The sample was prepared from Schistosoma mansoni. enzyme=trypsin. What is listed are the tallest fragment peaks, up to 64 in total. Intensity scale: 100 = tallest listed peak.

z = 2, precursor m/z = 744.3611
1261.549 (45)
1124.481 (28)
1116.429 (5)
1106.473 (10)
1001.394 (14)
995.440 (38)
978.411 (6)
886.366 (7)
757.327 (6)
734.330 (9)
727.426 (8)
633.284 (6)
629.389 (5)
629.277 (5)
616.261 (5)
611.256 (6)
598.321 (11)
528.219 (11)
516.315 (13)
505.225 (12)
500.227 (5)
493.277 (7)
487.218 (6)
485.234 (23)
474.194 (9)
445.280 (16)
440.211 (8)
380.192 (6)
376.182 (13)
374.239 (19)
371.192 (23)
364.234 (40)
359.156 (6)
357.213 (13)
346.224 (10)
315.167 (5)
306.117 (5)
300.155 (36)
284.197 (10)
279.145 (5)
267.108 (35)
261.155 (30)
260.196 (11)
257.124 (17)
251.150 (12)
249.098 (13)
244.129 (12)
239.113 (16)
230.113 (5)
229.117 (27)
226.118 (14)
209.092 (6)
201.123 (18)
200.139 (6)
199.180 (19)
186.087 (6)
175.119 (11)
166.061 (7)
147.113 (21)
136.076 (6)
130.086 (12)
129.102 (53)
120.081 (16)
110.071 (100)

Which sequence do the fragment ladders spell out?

Charge 2+ and m/z 744.3611 put the neutral mass of the precursor at 1486.708 Da.

y series, read from the C-terminus, starting from water plus a proton (19.018):
y1 147.113: +128.095 = K
y2 261.155: +114.042 = N
y3 376.182: +115.027 = D
y4 505.225: +129.043 = E
y5 633.284: +128.059 = Q
y6 734.330: +101.046 = T
y? 995.440: +261.110 = a gap that may be F + N (this step gives no order)
y? 1124.481: +129.041 = E
y? 1261.549: +137.068 = H
Interval from the last y ion to the full peptide (MH+): 226.17 = a gap consistent with L/I + L/I

b series, N-terminal end first, starting from the mass of a proton (1.007):
b? 364.234: +363.227 = a gap, left open
b? 493.277: +129.043 = E

These steps get as far as <226.17>HE<261.110>TQEDNK, leaving the gaps open.

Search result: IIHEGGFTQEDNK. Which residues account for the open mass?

II weighs 226.168, for the gap of 226.17.
GGF weighs 261.111, for the gap of 261.110.
Whole peptide: calculated 1486.705 Da, measured 1486.708.

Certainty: 99%
Peaks accounted for:
imm H	110.071
imm F	120.081
y1-H2O	129.102
y1-NH3	130.086
y1	147.113
a2	199.180
int(TQ)	230.113
int(HE-CO)	239.113
y2-NH3	244.129
int(HE-H2O)	249.098
int(IH)	251.150
y2	261.155
int(HE)	267.108
b3-H2O	346.224
y3-NH3	359.156
b3	364.234
y3	376.182
int(IHE)	380.192
y4-H2O	487.218
b4	493.277
y4	505.225
y5-NH3	616.261
y5	633.284
y6	734.330
y9-NH3	978.411
y9	995.440
y10-H2O	1106.473
y10	1124.481
y11	1261.549